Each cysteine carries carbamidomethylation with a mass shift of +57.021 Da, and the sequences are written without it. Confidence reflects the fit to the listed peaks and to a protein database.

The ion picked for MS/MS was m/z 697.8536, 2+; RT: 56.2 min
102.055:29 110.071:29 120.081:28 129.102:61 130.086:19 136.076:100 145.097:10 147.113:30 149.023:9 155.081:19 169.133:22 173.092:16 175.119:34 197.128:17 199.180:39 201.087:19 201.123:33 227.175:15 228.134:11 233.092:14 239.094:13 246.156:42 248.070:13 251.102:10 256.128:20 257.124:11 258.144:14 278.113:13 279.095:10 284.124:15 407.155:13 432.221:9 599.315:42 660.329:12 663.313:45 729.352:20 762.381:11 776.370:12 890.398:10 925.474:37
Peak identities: 147.113 is y1 +K, 663.313 is y6, 762.381 is y7 +V, 227.175 is b2 +LI, 129.102 is y1-H2O, 130.086 is y1-NH3, 599.315 is y6-CH4SO, 199.180 is a2, 407.155 is int(YNE), 102.055 is Imm-E, 136.076 is Imm-Y
Proposed sequence: LIYNEVPAM(ox)NSK 90%
Modifications: oxidation on M9
Chemical formula: C61H99N15O20S
Calculated monoisotopic mass: 1393.6912 Da
Error: +1.1 ppm
Share of listed intensity explained: 44%
Backbone bonds with an ion: 4 of 11
Source protein: PDZ domain-containing protein (A0A5K4F5C9)
Protein's organism: Schistosoma mansoni

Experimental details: Origin (species): Schistosoma mansoni. Sample details: material: male posterior third (back end); time: adult, 45 days after mouse infection; sex: male. Enzymatic digestion was performed using trypsin.